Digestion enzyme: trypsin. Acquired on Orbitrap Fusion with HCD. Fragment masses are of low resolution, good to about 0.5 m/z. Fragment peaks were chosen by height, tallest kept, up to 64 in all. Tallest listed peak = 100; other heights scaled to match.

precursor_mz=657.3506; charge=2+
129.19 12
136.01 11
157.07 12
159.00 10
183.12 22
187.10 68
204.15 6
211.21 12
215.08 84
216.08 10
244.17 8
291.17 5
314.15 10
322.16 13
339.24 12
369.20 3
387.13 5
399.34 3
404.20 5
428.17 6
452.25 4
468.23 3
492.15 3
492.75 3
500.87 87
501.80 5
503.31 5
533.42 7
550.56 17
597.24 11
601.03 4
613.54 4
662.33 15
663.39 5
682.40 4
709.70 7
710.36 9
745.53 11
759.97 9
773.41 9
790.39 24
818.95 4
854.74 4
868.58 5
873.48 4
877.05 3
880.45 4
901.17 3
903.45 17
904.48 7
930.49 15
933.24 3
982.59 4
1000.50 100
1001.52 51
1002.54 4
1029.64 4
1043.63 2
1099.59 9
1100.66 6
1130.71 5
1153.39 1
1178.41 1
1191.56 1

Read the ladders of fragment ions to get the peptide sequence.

The neutral mass calculated from the precursor m/z 657.3506 and charge 2+ is 1312.687 Da.

y ladder, read from the C-terminal end, beginning with water plus a proton (19.018):
y2 204.15: +185.13 = a mass that would fit A + N, or G + K/Q
y3 291.17: +87.02 = S
y4 404.20: +113.03 = L/I
y5 533.42: +129.22 = E
y6 662.33: +128.91 = E
y7 790.39: +128.06 = K/Q
y8 903.45: +113.06 = L/I
y9 1000.50: +97.05 = P
y10 1099.59: +99.09 = V
Gap between the last y ion and the whole peptide (MH+): 214.10 = a mass that would fit D + V, or L/I + T

From a start of one proton (1.007), the b ions read from the N-terminal end:
b2 215.08: +214.07 = a mass that would fit D + V, or L/I + T
b3 314.15: +99.07 = V

That gives [214.07 Da]VPL(K/Q)EELS[185.13 Da]; these steps do not settle the rest. Each L may be isoleucine.

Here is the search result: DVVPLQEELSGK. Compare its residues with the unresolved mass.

214.07 = DV (calculated 214.095)
185.13 = GK (calculated 185.116)
The peptide's calculated mass is 1312.687 Da.

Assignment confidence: near certain
Fragment annotation: 1000.50 -> y9, 500.87 -> y9^2, 215.08 -> b2, 187.10 -> a2, 1001.52 -> y9 iso1, 790.39 -> y7, 903.45 -> y8, 550.56 -> y10^2, 662.33 -> y6, 314.15 -> b3, 773.41 -> y7-NH3, 1099.59 -> y10, 904.48 -> y8 iso1, 533.42 -> y5, 204.15 -> y2, 1100.66 -> y10 iso1, 291.17 -> y3, 404.20 -> y4, 663.39 -> y6 iso1, 452.25 -> y8^2, 982.59 -> y9-H2O